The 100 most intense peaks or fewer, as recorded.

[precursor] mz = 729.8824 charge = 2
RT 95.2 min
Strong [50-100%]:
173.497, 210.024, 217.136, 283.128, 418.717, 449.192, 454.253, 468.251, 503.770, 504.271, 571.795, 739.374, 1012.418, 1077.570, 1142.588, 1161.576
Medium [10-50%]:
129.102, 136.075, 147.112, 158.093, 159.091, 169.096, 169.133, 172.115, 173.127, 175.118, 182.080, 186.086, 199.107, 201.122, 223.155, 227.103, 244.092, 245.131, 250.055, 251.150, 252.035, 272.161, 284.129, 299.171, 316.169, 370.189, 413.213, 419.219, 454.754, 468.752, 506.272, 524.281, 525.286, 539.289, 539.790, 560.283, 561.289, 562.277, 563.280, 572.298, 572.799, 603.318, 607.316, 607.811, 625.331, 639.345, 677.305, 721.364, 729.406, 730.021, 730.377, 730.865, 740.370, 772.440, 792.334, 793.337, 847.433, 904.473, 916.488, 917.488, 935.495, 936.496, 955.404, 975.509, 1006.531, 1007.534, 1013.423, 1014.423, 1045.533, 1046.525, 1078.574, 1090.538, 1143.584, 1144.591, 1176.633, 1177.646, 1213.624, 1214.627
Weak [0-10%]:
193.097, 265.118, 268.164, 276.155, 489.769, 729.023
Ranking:
* HISSVTGGPVAAVTY (confidence 99%)
Mass error: -0.8 ppm; Explained intensity: 41%; Bond coverage: 10 of 14; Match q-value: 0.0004; Neutral mass: 1457.750 Da; Peptide ends: one end was not made by the enzyme; Residues whose order the peaks leave open: H1-I2, S3-V5
Identified fragments:
182.080 y1
283.128 y2
251.150 b2
524.281 b5
625.331 b6
739.374 b8
370.189 b8 2+
418.717 b9 2+
935.495 b10
468.251 b10 2+
1006.531 b11
503.770 b11 2+
1077.570 b12
539.289 b12 2+
1176.633 b13
639.345 b14 2+
265.118 y2-H2O
506.272 b5-H2O
607.316 b6-H2O
223.155 a2
721.364 precursor-NH3 2+
268.164 internal PVA
272.161 internal AVT
136.075 imm(Y)
284.129 y2 13C
419.219 b9 2+ 13C
468.752 b10 2+ 13C
504.271 b11 2+ 13C
525.286 b5 13C
539.790 b12 2+ 13C
936.496 b10 13C
1007.534 b11 13C
1078.574 b12 13C
1177.646 b13 13C

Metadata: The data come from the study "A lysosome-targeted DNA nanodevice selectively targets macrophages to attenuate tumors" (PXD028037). The sample material stems from Mus musculus. Digestion: trypsin. Spectra were recorded on Orbitrap Fusion Lumos using HCD fragmentation.